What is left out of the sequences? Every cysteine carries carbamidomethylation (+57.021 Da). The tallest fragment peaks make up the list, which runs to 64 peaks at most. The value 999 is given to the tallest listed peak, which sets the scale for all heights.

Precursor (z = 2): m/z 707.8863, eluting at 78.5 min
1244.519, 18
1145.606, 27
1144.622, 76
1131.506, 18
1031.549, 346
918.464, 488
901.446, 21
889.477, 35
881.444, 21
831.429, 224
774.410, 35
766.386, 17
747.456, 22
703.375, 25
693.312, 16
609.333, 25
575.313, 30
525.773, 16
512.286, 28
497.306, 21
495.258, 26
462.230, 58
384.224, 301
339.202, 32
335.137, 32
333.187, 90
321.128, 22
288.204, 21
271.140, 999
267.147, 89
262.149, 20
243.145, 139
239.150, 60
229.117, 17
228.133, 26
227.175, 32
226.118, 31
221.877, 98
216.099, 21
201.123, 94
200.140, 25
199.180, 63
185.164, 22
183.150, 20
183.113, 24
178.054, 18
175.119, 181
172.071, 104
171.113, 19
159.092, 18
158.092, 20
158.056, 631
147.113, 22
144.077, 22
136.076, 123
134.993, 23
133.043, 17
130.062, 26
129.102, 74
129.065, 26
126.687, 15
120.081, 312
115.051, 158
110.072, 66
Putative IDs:
* [Carbamyl]-NLLLSGAQLEASR (confidence 99%)
Modifications: carbamylation on the N-terminus
Error: +0.3 ppm
Intensity explained: 69%
Cleavages seen: 12 of 12
Organism: Homo sapiens
Residues whose order the peaks leave open: none
Peak assignments:
271.140 → b2
158.056 → b1
918.464 → y9
1031.549 → y10
384.224 → b3
831.429 → y8
175.119 → y1
243.145 → a2
201.123 → int LS
333.187 → y3
1144.622 → y11
199.180 → int LL-CO
462.230 → y4
774.410 → y7
227.175 → int LL
575.313 → y5
129.065 → int GA
130.062 → a1
703.375 → y6
183.113 → int LS-H2O
497.306 → b4
901.446 → y9-NH3
216.099 → int SGA
158.092 → y1-NH3
262.149 → y2

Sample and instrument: The sample is from Homo sapiens. The sample was digested using trypsin. Which fragmentation method? HCD.